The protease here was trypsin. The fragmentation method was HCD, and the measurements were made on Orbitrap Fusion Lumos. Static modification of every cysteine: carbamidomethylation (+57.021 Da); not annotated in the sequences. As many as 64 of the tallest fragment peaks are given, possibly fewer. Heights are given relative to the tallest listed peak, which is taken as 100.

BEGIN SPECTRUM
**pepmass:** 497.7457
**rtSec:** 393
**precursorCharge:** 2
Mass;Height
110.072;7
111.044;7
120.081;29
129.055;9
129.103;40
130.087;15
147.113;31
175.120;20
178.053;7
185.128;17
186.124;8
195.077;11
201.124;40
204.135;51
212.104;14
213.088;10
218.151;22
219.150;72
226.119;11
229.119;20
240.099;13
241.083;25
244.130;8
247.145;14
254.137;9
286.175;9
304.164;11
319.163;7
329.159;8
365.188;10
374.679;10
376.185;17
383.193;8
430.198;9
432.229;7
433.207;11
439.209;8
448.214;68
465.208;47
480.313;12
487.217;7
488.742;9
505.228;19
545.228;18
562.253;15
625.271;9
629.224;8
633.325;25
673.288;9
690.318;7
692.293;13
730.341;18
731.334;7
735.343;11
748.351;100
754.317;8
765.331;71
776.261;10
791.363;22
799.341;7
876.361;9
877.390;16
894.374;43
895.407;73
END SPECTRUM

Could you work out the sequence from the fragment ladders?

Charge 2+ and m/z 497.7457 put the neutral mass of the precursor at 993.477 Da.

y ladder (C-terminus first), start = water + proton (19.018):
y1 147.113: +128.095 = K
y2 204.135: +57.022 = G
y3 319.163: +115.028 = a mass that would fit D
y4 376.185: +57.022 = G
y5 505.228: +129.043 = E
y6 633.325: +128.097 = K
y7 748.351: +115.026 = D
Whole peptide (MH+) minus the last y ion: 246.13 = maybe F + V; order not shown

In the b series, reading runs from the N-terminus and begins at a proton (1.007):
b2 247.145: +246.138 = maybe F + V; order not shown
b? 791.363: +544.218 = a gap, not read here
The gap from the last b ion to the whole peptide (MH+, less water) is 185.11, which corresponds to maybe G + K; order not shown

What the steps support is [246.138]DKEG[115.028]GK; they leave the rest open.

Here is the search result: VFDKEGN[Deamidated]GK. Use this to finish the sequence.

Gap 246.138 -> VF (246.137)
Gap 115.028 -> N[Deamidated] (115.027)
Peptide mass: 993.477 Da (calculated).

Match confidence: 99%
Matched peaks: 147.11 y1, 204.14 y2, 319.16 y3, 376.19 y4, 505.23 y5, 633.33 y6, 748.35 y7, 374.68 y7++, 448.21 y8++, 247.15 b2, 791.36 b7, 129.10 y1-H2O, 130.09 y1-NH3, 186.12 y2-H2O, 487.22 y5-H2O, 730.34 y7-H2O, 439.21 y8-H2O++, 219.15 a2, 488.74 precursor-H2O++, 244.13 int DK, 430.20 int DKEG, 120.08 F immonium